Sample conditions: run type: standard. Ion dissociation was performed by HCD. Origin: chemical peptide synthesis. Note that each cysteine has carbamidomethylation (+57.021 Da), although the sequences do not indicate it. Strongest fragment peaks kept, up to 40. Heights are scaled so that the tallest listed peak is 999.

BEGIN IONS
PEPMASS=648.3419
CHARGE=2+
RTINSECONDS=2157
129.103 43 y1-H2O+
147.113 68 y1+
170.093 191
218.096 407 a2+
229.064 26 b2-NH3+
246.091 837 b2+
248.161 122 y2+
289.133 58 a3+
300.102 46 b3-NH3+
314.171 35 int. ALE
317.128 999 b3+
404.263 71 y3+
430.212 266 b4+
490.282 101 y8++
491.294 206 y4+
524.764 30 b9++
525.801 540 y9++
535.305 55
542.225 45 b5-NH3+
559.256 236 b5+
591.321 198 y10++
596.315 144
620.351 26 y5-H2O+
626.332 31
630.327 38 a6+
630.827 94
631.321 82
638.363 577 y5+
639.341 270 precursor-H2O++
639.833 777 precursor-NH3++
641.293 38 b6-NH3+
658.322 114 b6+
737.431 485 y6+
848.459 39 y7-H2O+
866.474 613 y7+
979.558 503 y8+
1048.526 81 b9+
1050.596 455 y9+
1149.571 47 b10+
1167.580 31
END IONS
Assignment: NMALEVFSRTK, probability 0.99
Precursor mass error: -0.9 ppm
Matched intensity: 93%
Backbone bonds with an ion: 10 of 10
Order taken from the database: none